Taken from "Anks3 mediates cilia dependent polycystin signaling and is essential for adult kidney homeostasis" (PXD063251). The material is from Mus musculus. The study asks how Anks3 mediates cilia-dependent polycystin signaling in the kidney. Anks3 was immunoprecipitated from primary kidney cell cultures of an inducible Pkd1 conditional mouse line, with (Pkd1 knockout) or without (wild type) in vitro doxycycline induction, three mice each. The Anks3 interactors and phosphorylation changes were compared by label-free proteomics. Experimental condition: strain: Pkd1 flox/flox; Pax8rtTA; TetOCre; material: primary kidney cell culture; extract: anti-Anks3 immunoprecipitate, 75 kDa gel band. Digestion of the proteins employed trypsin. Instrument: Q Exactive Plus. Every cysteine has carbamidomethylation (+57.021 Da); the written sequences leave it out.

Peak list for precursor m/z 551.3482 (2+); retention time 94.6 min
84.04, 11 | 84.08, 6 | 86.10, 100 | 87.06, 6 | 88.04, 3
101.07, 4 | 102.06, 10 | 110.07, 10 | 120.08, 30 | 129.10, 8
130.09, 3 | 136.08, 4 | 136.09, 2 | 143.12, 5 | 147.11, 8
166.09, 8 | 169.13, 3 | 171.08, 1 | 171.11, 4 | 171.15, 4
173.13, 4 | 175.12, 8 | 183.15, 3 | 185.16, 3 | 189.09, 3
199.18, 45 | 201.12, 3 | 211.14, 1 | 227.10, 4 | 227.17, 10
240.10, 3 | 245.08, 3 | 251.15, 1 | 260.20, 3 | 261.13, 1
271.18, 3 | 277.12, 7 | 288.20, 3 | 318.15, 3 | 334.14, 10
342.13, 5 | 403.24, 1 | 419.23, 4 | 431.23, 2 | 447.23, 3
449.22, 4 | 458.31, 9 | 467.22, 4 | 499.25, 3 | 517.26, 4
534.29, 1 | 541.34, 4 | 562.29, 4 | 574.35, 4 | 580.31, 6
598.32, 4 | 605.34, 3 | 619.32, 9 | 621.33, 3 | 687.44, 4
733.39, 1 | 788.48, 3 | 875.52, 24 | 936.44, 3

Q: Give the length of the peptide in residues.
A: Number of residues: 10.

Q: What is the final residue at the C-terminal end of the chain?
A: The residue is lysine (K).

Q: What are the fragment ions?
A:
147.11 y(1)
260.20 y(2)
574.35 y(5)
687.44 y(6)
788.48 y(7)
875.52 y(8)
227.17 b(2)
129.10 y(1)-H2O
130.09 y(1)-NH3
199.18 a(2)
171.08 int(ST-H2O)
173.13 int(IS-CO)
189.09 int(ST)
201.12 int(IS)
84.08 K-NH3 immonium
86.10 L/I immonium
87.06 N immonium

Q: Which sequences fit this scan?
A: LISTINTVLK
Assignment confidence: 99%
Next best: -

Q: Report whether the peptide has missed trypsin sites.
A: None were missed.

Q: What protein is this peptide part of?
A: ATP-dependent DNA helicase DDX31 (Ddx31, Q6NZQ2), residues 114 to 123.